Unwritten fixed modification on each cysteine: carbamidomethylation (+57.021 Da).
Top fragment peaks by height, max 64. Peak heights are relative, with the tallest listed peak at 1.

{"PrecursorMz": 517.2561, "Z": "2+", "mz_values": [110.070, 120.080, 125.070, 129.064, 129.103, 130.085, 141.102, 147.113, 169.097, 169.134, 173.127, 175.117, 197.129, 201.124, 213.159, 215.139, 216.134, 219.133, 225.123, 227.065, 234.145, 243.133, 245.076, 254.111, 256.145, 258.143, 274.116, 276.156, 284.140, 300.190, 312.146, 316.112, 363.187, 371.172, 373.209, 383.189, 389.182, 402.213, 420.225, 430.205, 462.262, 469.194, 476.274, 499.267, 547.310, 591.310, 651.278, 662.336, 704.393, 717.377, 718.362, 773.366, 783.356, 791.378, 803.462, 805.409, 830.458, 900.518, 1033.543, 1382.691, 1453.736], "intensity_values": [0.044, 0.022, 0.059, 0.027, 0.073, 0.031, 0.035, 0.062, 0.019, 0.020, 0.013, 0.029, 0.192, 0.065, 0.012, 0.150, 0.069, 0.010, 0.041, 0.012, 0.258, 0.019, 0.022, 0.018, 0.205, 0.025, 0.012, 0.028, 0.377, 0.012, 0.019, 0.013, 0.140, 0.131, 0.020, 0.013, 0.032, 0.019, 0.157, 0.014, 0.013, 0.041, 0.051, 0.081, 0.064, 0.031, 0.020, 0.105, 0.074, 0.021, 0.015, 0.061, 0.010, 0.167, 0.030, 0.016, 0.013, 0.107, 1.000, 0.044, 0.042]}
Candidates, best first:
1. EIEDALSEK (confident, 99%)
Mods: none
Elemental formula: C43H72N10O19
Monoisotopic mass: 1032.4975 Da
Explained intensity: 24%
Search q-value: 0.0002
Observed mass: 1032.498 Da
Assignments:
129.10 y1-H2O
130.09 y1-NH3
147.11 y1
215.14 a2
225.12 b2-H2O
243.13 b2
258.14 y2-H2O
276.16 y2
316.11 EDA internal
363.19 y3
469.19 b4-H2O
476.27 y4
547.31 y5
662.34 y6
773.37 y7-H2O
791.38 y7

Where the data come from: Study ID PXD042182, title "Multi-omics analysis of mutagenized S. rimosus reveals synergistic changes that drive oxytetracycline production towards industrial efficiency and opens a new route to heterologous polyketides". Sample source (organism): Streptomyces rimosus subsp. rimosus. Conditions of this sample: material: cells. The proteins underwent trypsin digestion. Which instrument? Q Exactive HF. Where isotope peaks gave a fragment's charge, it was converted to its singly charged m/z.